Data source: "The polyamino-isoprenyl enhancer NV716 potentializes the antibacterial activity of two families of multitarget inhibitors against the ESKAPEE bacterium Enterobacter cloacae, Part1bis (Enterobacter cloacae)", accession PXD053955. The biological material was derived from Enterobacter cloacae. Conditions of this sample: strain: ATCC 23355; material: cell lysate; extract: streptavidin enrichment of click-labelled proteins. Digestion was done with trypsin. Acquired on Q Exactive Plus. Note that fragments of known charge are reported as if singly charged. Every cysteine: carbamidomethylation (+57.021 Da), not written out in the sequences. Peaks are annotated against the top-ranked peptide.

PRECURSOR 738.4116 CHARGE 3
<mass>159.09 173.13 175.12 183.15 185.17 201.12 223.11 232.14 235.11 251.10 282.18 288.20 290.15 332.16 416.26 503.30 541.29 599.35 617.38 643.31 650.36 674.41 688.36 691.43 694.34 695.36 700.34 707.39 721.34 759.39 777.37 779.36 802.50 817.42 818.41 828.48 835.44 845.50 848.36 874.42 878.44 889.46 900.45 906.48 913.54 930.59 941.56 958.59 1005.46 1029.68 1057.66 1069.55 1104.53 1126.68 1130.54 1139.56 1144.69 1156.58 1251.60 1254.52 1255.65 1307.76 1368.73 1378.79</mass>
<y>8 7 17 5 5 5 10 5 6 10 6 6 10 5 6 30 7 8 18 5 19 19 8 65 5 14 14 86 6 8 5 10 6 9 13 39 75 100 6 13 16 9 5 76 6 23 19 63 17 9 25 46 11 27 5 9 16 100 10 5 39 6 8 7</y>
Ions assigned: 175.12 y1, 288.20 y2, 416.26 y3, 503.30 y4, 650.36 y5, 707.39 y6, 835.44 y7, 906.48 y8, 1069.55 y9, 1156.58 y10, 1255.65 y11, 1368.73 y12, 617.38 b5, 674.41 b6, 845.50 b7, 958.59 b8, 1057.66 b9, 1144.69 b10, 1307.76 b11, 1378.79 b12, 818.41 y7-NH3, 889.46 y8-NH3, 1139.56 y10-NH3, 828.48 b7-NH3, 941.56 b8-NH3, 1126.68 b10-H2O, 930.59 a8, 223.11 int. SY-CO, 235.11 int. YA, 251.10 int. SY
Proposed peptides:
  RALYLGK[Carbamyl]IVSYAQGFSQLR [90%]
Modifications: carbamylation on K7
Molecular formula: C101H161N29O27
Monoisotopic mass: 2212.2117 Da
Mass error: +0.6 ppm
Share of listed intensity explained: 74%
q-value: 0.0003
Order not fixed by the main ion series: R1-L5